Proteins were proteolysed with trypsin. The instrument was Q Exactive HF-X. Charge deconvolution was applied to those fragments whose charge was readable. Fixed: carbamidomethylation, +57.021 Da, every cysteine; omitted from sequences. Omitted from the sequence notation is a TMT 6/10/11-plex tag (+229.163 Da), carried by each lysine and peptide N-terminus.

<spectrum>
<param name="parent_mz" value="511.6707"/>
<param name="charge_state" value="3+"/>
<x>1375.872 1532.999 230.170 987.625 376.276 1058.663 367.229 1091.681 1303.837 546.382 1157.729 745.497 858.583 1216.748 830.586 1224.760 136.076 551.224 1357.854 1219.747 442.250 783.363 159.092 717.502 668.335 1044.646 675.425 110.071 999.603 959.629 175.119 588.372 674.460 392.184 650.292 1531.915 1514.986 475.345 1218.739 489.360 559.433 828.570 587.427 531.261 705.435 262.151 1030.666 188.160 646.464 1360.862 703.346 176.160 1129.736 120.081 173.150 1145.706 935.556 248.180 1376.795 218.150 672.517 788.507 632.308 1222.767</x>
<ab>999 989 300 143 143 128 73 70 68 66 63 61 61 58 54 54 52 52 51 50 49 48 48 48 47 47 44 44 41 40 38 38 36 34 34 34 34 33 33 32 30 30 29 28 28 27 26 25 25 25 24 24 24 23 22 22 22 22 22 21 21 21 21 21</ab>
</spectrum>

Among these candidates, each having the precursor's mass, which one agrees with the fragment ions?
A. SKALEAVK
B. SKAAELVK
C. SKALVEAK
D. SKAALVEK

Choice A, SKALEAVK. Matched fragment ions of the b and y series: 11 for A, 7 for B, 7 for C and 5 for D.

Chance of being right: 99%
What each peak is: 1532.999: prec; 230.170: whole tag; 987.625: b(5); 376.276: y(1); 1058.663: b(6); 546.382: y(3); 1157.729: b(7); 745.497: b(3); 858.583: b(4); 830.586: a(4); 717.502: a(3); 675.425: y(4); 959.629: a(5); 674.460: b(2); 475.345: y(2); 1030.666: a(6); 646.464: a(2); 1129.736: a(7); 788.507: y(5)